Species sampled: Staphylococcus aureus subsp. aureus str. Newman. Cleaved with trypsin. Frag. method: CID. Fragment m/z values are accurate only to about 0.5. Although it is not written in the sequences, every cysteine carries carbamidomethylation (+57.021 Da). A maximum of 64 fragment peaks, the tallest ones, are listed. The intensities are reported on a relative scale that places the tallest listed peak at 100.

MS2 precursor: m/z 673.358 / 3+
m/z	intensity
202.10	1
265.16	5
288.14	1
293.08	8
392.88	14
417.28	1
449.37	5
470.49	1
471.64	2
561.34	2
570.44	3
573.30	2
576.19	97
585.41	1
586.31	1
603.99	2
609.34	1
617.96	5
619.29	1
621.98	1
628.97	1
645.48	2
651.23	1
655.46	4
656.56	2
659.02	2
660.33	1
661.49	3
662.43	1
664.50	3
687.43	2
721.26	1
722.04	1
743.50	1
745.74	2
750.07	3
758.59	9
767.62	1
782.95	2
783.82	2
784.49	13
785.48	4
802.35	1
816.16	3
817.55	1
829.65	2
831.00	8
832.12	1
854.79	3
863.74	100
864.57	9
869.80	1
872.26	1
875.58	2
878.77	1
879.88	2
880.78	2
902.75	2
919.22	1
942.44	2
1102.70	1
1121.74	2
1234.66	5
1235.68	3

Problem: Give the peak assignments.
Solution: 265.16: a2, 293.08: b2, 392.88: y7²⁺, 449.37: y8²⁺, 573.30: y5, 576.19: y15³⁺, 617.96: b10²⁺, 758.59: y13²⁺, 784.49: y7, 785.48: y7 isotope, 863.74: y15²⁺, 1234.66: b10

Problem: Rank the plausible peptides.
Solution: {"YEPLFDKVELPNGVELR": "99%"}